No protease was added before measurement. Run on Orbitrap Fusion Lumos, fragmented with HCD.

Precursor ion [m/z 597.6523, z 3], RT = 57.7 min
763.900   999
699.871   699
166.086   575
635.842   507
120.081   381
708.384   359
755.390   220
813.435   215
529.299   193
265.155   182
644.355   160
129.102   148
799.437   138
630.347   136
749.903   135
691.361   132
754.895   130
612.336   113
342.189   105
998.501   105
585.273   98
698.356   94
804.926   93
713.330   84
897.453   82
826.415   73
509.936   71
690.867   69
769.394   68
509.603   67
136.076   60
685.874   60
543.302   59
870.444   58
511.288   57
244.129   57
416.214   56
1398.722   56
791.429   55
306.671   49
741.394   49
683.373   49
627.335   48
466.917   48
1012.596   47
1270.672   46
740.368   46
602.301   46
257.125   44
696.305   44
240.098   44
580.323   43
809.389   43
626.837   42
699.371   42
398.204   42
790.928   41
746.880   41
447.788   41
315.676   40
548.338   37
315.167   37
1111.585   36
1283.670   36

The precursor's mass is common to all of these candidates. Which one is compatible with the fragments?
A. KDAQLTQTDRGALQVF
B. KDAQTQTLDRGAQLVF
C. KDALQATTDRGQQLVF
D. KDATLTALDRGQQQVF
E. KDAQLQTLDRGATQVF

D, i.e. KDATLTALDRGQQQVF.

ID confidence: 0.99
Ion assignments:
y1 166.086
y2 265.155
b2 244.129
b3 315.167
b4 416.214
b5 529.299
b6 630.347
b6++ 315.676
b10++ 543.302
b12 1270.672
b12++ 635.842
b13 1398.722
b13++ 699.871
b14++ 763.900
b15++ 813.435
b4-H2O 398.204
b5-H2O 511.288
b6-H2O 612.336
b6-H2O++ 306.671
b7-H2O 683.373
b7-H2O++ 342.189
b12-H2O++ 626.837
b13-H2O++ 690.867
b13-NH3++ 691.361
b14-H2O++ 754.895
b14-NH3++ 755.390
b15-NH3++ 804.926
internal QQ 257.125
Imm-F 120.081
b12-H2O++ isotope 627.335